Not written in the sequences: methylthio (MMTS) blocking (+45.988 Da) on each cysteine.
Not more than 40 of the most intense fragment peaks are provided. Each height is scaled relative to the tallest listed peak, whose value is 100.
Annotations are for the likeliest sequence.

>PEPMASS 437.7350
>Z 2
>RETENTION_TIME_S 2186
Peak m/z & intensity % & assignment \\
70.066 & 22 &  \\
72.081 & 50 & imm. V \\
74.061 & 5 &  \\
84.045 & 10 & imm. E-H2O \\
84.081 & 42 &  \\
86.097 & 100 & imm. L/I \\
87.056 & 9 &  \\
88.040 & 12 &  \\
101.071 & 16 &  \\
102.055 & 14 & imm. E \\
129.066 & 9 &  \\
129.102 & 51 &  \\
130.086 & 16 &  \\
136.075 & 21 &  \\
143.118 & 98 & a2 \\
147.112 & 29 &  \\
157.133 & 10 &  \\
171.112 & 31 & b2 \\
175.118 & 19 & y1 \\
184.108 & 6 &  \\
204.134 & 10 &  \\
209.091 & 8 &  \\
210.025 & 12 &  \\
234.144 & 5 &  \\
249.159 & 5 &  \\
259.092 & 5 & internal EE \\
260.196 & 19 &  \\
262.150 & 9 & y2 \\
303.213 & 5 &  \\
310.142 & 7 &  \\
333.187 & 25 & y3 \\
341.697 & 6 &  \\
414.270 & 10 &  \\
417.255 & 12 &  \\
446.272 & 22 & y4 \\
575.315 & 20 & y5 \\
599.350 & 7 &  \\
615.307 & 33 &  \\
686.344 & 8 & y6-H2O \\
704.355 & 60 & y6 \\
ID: AVEEIASR
P(correct): 0.99
Could also be: none
Mods: none
Monoisotopic mass: 873.4556 Da
Mass error: -0.2 ppm
Bond coverage: 6 of 7
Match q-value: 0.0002
Source protein: Protein SLY1 (SLY1, P22213)
Location: 2-9

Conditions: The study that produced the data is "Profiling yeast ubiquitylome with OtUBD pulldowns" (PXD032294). Organism(s): Saccharomyces cerevisiae. Recorded for this sample: material: whole cell lysate, affinity pulldown eluate; medium: YPD; time: mid-exponential phase. Protease: trypsin. For these measurements the instrument was Q Exactive.